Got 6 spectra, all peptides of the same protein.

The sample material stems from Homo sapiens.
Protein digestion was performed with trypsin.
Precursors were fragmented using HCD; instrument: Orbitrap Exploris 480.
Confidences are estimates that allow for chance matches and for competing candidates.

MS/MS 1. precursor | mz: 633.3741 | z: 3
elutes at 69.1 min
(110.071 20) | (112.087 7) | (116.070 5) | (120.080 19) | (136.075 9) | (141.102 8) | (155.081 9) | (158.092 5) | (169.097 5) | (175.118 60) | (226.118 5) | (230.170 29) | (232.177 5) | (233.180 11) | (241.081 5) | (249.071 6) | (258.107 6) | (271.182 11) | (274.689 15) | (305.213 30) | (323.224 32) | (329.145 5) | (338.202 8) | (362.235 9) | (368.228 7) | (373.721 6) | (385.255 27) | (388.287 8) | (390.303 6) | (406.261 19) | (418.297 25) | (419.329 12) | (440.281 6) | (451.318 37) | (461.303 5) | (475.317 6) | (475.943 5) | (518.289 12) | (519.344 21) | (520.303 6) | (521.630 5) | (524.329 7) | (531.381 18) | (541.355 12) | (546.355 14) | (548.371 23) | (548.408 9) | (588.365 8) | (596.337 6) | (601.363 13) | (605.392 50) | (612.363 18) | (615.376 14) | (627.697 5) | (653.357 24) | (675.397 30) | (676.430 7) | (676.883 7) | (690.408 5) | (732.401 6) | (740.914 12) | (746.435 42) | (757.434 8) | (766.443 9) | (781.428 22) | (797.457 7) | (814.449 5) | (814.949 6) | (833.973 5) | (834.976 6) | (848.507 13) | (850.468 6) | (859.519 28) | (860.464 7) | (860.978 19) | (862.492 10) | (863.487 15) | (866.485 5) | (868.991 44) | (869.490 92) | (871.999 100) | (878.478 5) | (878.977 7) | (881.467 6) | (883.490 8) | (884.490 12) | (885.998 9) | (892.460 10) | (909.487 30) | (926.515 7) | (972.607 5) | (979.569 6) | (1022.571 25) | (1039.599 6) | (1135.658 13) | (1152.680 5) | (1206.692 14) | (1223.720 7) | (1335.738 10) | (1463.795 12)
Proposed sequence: [TMTpro]-LQEALLQQERPIR (high, 99%)
Assignments:
112.087  R-NH3 immonium
158.092  y1-NH3
175.118  y1
271.182  y4(2+)
305.213  whole tag
329.145  QEA internal
368.228  y3-NH3
385.255  y3
390.303  a1
418.297  b1
520.303  y8(2+)
524.329  y4-NH3
541.355  y4
546.355  b2
612.363  y10(2+)
627.697  precursor-NH3(3+)
675.397  b3
676.883  y11(2+)
732.401  y12-NH3(2+)
740.914  y12(2+)
746.435  b4
757.434  b10(2+)
781.428  y6-NH3
859.519  b5
909.487  y7-NH3
926.515  y7
972.607  b6
1022.571  y8-NH3
1039.599  y8
1135.658  y9-NH3
1152.680  y9
1206.692  y10-NH3
1223.720  y10
1335.738  y11-NH3
1463.795  y12-NH3

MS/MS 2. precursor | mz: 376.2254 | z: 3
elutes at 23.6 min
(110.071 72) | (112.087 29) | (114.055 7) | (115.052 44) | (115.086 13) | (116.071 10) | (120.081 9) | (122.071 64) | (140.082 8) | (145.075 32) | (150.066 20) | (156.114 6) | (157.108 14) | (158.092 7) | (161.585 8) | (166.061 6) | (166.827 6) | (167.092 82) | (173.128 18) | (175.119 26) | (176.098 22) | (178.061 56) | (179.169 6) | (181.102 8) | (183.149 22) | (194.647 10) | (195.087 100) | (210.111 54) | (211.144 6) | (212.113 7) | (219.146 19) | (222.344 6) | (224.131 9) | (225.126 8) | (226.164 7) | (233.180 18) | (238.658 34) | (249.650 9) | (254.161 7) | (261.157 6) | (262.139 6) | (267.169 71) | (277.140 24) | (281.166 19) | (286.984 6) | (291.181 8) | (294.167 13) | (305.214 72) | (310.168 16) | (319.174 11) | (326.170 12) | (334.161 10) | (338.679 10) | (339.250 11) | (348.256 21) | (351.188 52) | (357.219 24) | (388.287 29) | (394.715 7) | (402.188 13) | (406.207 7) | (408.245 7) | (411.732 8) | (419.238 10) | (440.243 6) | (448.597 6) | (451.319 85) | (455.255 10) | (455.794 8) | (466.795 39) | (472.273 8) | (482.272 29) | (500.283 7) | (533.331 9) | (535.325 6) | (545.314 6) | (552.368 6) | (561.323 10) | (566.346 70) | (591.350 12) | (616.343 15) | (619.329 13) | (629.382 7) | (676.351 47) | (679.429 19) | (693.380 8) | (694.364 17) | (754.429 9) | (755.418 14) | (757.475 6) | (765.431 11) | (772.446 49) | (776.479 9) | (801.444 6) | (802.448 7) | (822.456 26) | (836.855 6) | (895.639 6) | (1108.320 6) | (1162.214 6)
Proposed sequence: GHRPLDK[TMTpro] (high, 99%)
Assignments:
110.071  H immonium
112.087  R-NH3 immonium
167.092  a2
176.098  b3(2+)
195.087  b2
226.164  y1(2+)
281.166  b5(2+)
305.214  whole tag
326.170  PLD internal
334.161  b3-NH3
338.679  b6(2+)
351.188  b3
357.219  y6(3+)
451.319  y1
466.795  y5(2+)
482.272  RPLD internal
533.331  a5
535.325  y6(2+)
561.323  b5
566.346  y2
676.351  b6
679.429  y3
776.479  y4

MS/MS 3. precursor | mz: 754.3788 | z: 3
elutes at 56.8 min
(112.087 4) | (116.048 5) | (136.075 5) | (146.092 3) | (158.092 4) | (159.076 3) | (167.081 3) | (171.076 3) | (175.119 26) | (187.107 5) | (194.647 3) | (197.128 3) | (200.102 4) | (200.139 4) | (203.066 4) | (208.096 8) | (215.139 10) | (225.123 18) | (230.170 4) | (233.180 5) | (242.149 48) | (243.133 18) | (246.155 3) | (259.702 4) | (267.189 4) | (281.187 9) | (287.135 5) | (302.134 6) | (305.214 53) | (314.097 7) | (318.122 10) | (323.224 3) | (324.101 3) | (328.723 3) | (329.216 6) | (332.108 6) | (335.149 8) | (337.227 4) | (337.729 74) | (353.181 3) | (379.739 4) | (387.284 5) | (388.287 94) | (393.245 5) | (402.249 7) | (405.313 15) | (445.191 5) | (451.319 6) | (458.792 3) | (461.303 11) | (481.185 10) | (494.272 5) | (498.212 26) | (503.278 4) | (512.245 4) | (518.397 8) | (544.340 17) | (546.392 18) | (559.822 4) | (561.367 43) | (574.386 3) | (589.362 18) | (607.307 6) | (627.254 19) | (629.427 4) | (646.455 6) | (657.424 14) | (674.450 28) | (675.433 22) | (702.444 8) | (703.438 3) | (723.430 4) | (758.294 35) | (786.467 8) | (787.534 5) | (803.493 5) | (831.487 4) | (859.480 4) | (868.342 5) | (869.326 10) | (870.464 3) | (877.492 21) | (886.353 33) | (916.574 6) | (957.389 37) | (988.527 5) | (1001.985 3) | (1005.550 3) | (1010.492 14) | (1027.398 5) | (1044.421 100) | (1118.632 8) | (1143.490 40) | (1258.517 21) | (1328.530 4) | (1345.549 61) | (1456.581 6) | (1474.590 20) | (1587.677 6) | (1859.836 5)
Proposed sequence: IQK[TMTpro]LESDVSAQMEYC[Carbamidomethyl]R (high, 99%)
Assignments:
112.087  R-NH3 immonium
136.075  Y immonium
158.092  y1-NH3
159.076  SA internal
175.119  y1
187.107  VS internal
200.102  AQ internal
203.066  SD internal
215.139  LE-CO internal
225.123  b2-NH3
242.149  b2
243.133  LE internal
287.135  SAQ internal
302.134  SDV internal
305.214  whole tag
314.097  ESD-H2O internal
318.122  y2-NH3
324.101  YC[Carbamidomethyl] internal
328.723  b3-H2O(2+)
329.216  b3-NH3(2+)
332.108  ESD internal
335.149  y2
337.729  b3(2+)
445.191  LESD internal
458.792  b5(2+)
481.185  y3-NH3
498.212  y3
518.397  K[TMTpro]L-CO internal
546.392  K[TMTpro]L internal
559.822  b7(2+)
561.367  QK[TMTpro] internal
627.254  y4
646.455  a3
657.424  b3-NH3
674.450  b3
675.433  K[TMTpro]LE internal
758.294  y5
787.534  b4
803.493  QK[TMTpro]LE internal
868.342  y6-H2O
869.326  y6-NH3
886.353  y6
916.574  b5
957.389  y7
1001.985  y14-NH3(2+)
1010.492  y14(2+)
1027.398  y8-NH3
1044.421  y8
1118.632  b7
1143.490  y9
1258.517  y10
1328.530  y11-NH3
1345.549  y11
1456.581  y12-H2O
1474.590  y12
1587.677  y13

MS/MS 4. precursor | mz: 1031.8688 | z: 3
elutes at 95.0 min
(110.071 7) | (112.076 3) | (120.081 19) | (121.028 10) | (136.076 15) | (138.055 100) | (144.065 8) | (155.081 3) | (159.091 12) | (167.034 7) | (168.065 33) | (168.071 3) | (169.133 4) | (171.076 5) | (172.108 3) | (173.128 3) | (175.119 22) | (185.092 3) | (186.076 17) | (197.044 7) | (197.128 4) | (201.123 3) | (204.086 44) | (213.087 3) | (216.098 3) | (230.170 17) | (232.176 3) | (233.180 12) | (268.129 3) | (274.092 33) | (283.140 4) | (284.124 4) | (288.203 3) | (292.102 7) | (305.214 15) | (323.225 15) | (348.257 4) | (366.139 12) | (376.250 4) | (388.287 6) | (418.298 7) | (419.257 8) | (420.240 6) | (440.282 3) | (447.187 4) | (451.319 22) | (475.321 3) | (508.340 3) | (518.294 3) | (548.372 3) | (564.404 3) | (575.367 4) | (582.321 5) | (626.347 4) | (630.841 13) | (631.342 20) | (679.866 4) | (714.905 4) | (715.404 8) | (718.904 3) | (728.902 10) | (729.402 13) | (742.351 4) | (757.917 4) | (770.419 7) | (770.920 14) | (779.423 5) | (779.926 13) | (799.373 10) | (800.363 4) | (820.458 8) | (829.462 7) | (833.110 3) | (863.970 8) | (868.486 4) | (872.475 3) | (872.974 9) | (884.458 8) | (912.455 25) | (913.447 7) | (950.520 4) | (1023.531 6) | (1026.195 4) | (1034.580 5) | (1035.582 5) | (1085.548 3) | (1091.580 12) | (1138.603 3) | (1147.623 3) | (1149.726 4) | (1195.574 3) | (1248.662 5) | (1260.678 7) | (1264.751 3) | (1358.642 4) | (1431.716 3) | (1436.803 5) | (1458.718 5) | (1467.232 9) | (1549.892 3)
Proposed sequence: [TMTpro]-NYC[Carbamidomethyl]GLPGEYWLGN[Deamidated]DK[TMTpro]ISQLTR (fairly high, 95%)
Assignments:
136.076  Y immonium
159.091  W immonium
175.119  y1
305.214  whole tag
419.257  b1
575.367  y7(2+)
582.321  b2
718.904  y10(2+)
742.351  b3
799.373  b4
868.486  y12(2+)
884.458  a5
912.455  b5
1026.195  precursor-NH3(3+)
1091.580  y16(2+)
1149.726  y7
1195.574  b8
1264.751  y8
1358.642  b9
1436.803  y10
1549.892  y11

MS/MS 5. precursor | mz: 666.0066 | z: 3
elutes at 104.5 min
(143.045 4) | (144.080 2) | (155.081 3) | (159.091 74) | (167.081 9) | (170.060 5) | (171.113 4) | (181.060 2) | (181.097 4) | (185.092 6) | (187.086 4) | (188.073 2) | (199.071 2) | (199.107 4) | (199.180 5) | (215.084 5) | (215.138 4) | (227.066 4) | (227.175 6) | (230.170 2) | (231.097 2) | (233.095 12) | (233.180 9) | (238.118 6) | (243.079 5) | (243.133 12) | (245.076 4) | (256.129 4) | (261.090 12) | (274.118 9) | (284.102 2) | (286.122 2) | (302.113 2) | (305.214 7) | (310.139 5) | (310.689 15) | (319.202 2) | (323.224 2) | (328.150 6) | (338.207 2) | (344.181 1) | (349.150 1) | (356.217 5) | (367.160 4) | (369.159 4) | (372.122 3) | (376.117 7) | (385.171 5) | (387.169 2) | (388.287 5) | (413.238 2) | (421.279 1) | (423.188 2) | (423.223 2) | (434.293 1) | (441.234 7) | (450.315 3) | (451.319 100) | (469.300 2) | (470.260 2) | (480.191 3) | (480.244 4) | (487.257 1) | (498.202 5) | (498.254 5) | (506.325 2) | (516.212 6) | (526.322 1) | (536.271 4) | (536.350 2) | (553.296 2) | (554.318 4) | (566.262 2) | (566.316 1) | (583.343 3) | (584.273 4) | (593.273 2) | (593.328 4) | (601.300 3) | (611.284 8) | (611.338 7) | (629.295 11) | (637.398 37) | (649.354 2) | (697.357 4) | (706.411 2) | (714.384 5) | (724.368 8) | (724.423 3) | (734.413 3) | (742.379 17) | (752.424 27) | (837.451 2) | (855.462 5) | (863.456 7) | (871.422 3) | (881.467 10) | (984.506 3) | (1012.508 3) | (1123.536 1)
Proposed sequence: MGPTELLIEMEDWK[TMTpro] (high, 99%)
Assignments:
155.081  GP internal
159.091  W immonium
171.113  PT-CO internal
181.097  PT-H2O internal
199.107  PT internal
199.180  LL-CO internal
215.138  EL-CO internal
227.066  ED-H2O internal
227.175  LL internal
231.097  TE internal
233.095  EM-CO internal
238.118  GPT-H2O internal
243.079  EM-H2O internal
243.133  EL internal
245.076  ED internal
256.129  GPT internal
261.090  EM internal
274.118  DW-CO internal
286.122  b3
302.113  DW internal
305.214  whole tag
310.139  PTE-H2O internal
310.689  y2-NH3(2+)
319.202  y2(2+)
328.150  PTE internal
338.207  ELL-H2O internal
344.181  TEL internal
356.217  ELL internal
369.159  b4-H2O
376.117  MED internal
385.171  GPTE internal
387.169  b4
434.293  y1-NH3
441.234  y4(2+)
451.319  y1
469.300  ELLI internal
487.257  LIEM internal
498.202  b5-H2O
516.212  b5
554.318  PTELL internal
601.300  a6
611.284  b6-H2O
629.295  b6
637.398  y2
714.384  a7
724.368  b7-H2O
734.413  y3-H2O
742.379  b7
752.424  y3
837.451  b8-H2O
855.462  b8
863.456  y4-H2O
881.467  y4
984.506  b9
1012.508  y5
1123.536  y6-H2O

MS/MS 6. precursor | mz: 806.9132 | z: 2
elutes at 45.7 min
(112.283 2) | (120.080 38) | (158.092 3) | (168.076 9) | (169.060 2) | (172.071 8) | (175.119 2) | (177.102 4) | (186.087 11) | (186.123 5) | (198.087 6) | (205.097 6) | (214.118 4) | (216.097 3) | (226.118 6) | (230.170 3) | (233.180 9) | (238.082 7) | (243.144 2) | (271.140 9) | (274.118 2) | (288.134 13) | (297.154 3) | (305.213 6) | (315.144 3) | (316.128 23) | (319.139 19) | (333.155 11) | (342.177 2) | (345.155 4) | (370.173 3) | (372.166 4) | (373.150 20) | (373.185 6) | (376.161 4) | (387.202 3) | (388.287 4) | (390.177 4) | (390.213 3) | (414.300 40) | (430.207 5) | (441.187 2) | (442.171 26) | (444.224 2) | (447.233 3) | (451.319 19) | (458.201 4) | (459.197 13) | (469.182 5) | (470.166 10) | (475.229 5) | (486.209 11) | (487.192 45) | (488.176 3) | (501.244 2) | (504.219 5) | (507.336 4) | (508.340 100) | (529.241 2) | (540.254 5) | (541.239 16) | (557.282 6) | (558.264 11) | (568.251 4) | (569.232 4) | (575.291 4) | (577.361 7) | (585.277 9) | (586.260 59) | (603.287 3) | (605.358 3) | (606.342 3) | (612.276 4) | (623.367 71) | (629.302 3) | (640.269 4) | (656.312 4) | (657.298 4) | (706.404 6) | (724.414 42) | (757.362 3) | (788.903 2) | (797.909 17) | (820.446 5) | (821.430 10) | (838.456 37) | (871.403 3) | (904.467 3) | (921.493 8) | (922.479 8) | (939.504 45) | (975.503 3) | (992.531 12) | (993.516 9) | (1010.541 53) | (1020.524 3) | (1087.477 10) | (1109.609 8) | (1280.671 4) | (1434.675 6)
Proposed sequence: QGFGNVATNTDGK[TMTpro] (high, 99%)
Assignments:
120.080  F immonium
158.092  a2
168.076  b2-H2O
169.060  b2-NH3
172.071  GN internal
177.102  GF-CO internal
186.087  b2
186.123  NV-CO internal
198.087  TN-H2O internal
205.097  GF internal
214.118  NV internal
216.097  TN internal
271.140  GNV internal
305.213  whole tag
315.144  b3-H2O
316.128  b3-NH3
319.139  FGN internal
333.155  b3
342.177  GNVA internal
372.166  b4-H2O
373.150  b4-NH3
376.161  GFGN internal
390.177  b4
451.319  y1
486.209  b5-H2O
487.192  b5-NH3
504.219  b5
508.340  y2
575.291  a6
585.277  b6-H2O
586.260  b6-NH3
603.287  b6
605.358  y3-H2O
606.342  y3-NH3
623.367  y3
656.312  b7-H2O
657.298  b7-NH3
706.404  y4-H2O
724.414  y4
757.362  b8-H2O
797.909  precursor-H2O(2+)
820.446  y5-H2O
821.430  y5-NH3
838.456  y5
871.403  b9-H2O
921.493  y6-H2O
922.479  y6-NH3
939.504  y6
992.531  y7-H2O
993.516  y7-NH3
1010.541  y7
1087.477  b11-H2O
1109.609  y8
1280.671  y10

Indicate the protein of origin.
Fibrinogen beta chain (FGB, P02675).

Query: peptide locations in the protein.
GHRPLDK (45-51), LQEALLQQERPIR (112-124), IQKLESDVSAQMEYCR (209-224), QGFGNVATNTDGK (301-313), NYCGLPGEYWLGNDKISQLTR (314-334), MGPTELLIEMEDWK (335-348).

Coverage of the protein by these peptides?
Coverage = 84/491 residues = 17%.